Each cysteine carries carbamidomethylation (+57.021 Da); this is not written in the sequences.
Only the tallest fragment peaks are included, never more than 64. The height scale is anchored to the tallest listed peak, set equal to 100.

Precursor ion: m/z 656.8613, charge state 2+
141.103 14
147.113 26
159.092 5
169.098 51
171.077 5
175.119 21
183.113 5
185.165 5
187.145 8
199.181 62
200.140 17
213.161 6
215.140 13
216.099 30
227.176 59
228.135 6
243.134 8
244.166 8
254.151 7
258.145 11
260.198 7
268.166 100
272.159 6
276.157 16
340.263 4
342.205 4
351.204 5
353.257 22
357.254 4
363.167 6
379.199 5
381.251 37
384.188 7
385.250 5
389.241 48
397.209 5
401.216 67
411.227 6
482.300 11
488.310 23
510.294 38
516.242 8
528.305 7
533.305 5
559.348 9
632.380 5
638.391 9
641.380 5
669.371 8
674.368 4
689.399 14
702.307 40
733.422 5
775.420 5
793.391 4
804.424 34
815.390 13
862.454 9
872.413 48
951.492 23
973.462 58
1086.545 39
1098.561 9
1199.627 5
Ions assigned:
175.119,y_1
401.216,y_3
516.242,y_4
702.307,y_6
815.390,y_7
872.413,y_8
973.462,y_9
1086.545,y_10
1199.627,y_11
227.176,b_2
340.263,b_3
384.188,y_3-NH3
199.181,a_2
228.135,internal GLG
254.151,internal LTG-H2O
272.159,internal LTG
ID: LLLTGLGEDPER (confidence 0.99)
Modifications: none | Error: +3.5 ppm | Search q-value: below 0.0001 | Observed mass: 1311.708 Da | Stretches of unproven order: G7-E8, P10-E11

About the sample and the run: The sample material stems from Bombyx mori. Recorded for this sample: material: whole animal; time: pupa, day 3 post-pupation; stage: pupa. Peptides were generated by digestion with trypsin. Instrument: Orbitrap Exploris 480, HCD.